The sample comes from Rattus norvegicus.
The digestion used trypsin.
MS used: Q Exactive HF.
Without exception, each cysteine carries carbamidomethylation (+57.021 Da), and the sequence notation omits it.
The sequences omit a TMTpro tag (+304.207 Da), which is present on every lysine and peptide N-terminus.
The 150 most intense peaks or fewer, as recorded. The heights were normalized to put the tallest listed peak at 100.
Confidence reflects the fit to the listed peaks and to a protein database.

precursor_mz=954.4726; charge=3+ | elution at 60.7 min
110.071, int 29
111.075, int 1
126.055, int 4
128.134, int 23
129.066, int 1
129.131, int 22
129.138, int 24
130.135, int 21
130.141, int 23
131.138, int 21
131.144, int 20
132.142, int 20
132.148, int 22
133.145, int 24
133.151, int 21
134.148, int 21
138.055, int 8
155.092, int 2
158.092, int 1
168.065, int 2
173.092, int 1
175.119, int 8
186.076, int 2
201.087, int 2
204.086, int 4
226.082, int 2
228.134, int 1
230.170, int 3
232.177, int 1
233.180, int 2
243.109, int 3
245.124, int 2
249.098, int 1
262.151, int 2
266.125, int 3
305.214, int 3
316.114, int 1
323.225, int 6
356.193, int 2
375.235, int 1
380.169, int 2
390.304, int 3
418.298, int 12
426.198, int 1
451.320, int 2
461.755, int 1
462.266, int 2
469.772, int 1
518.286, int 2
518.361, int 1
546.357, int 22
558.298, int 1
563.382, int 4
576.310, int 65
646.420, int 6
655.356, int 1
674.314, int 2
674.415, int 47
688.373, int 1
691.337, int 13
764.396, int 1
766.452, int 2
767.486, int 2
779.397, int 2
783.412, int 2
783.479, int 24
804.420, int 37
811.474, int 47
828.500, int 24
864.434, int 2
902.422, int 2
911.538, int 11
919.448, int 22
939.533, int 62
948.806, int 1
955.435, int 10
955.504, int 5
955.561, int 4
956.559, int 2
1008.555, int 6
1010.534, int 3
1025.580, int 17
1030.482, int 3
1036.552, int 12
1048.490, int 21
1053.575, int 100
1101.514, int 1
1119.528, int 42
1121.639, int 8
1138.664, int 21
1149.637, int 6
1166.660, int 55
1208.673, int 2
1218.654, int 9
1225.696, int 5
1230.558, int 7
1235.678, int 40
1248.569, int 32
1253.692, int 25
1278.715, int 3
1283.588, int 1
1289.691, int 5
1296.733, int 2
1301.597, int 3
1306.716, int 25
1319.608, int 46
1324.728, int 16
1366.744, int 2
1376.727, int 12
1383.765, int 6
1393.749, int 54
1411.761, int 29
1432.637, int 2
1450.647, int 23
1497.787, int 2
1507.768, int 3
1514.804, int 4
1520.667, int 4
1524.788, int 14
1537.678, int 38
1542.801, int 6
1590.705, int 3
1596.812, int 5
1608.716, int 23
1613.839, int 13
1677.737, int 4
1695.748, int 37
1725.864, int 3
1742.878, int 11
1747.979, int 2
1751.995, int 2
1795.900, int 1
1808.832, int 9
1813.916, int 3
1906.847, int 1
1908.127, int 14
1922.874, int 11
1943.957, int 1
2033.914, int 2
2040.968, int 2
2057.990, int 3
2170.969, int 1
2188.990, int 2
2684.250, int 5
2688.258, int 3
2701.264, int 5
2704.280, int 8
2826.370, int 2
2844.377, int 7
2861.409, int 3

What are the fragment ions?
175.119 -> y(1) +R; 262.151 -> y(2) +S; 375.235 -> y(3) +L; 462.266 -> y(4) +S; 576.310 -> y(6) +GG; 691.337 -> y(7) +D; 804.420 -> y(8) +L; 919.448 -> y(9) +D; 1048.490 -> y(10) +E; 1119.528 -> y(11) +A; 1248.569 -> y(12) +E; 1319.608 -> y(13) +A; 1450.647 -> y(14) +M; 1537.678 -> y(15) +S; 1608.716 -> y(16) +A; 1695.748 -> y(17) +S; 1808.832 -> y(18) +L; 1922.874 -> y(19) +N; 418.298 -> b(1) +L; 546.357 -> b(2) +Q; 674.415 -> b(3) +Q; 811.474 -> b(4) +H; 939.533 -> b(5) +Q; 1053.575 -> b(6) +N; 1166.660 -> b(7) +L; 1253.692 -> b(8) +S; 1324.728 -> b(9) +A; 1411.761 -> b(10) +S; 1542.801 -> b(11) +M; 1613.839 -> b(12) +A; 1742.878 -> b(13) +E; 1813.916 -> b(14) +A; 2057.990 -> b(16) +ED; 158.092 -> y(1)-NH3; 245.124 -> y(2)-NH3; 558.298 -> y(6)-H2O; 674.314 -> y(7)-NH3; 902.422 -> y(9)-NH3; 1030.482 -> y(10)-H2O; 1101.514 -> y(11)-H2O; 1230.558 -> y(12)-H2O; 1301.597 -> y(13)-H2O; 1432.637 -> y(14)-H2O; 1590.705 -> y(16)-H2O; 1677.737 -> y(17)-H2O; 2033.914 -> y(20)-NH3; 2170.969 -> y(21)-NH3; 461.755 -> b(5)-NH3²⁺; 1036.552 -> b(6)-NH3; 518.286 -> b(6)-H2O²⁺; 1149.637 -> b(7)-NH3; 1235.678 -> b(8)-H2O; 1306.716 -> b(9)-H2O; 1393.749 -> b(10)-H2O; 1524.788 -> b(11)-H2O; 1596.812 -> b(12)-NH3; 1725.864 -> b(13)-NH3; 1795.900 -> b(14)-H2O; 2040.968 -> b(16)-NH3; 390.304 -> a(1); 518.361 -> a(2); 646.420 -> a(3); 783.479 -> a(4); 911.538 -> a(5); 1025.580 -> a(6); 1138.664 -> a(7); 1225.696 -> a(8); 1296.733 -> a(9); 1383.765 -> a(10); 1514.804 -> a(11); 2861.409 -> precursor; 173.092 -> AE-CO internal; 201.087 -> AE internal; 228.134 -> NL internal; 243.109 -> QN internal; 266.125 -> QH internal; 316.114 -> AED internal; 356.193 -> QNL internal; 380.169 -> HQN internal; 110.071 -> Imm-H; 305.214 -> tag ion; 128.134 -> reporter ion; 129.131 -> reporter ion; 129.138 -> reporter ion; 130.135 -> reporter ion; 130.141 -> reporter ion; 131.138 -> reporter ion; 131.144 -> reporter ion; 132.142 -> reporter ion; 132.148 -> reporter ion; 133.145 -> reporter ion; 133.151 -> reporter ion; 134.148 -> reporter ion; 111.075 -> Imm-H 13C

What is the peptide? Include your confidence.
LQQHQNLSASMAEAEDLDGGSLSR (99%)

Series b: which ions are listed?
b1, b2, b3, b4, b5, b6, b7, b8, b9, b10, b11, b12, b13, b14 and b16.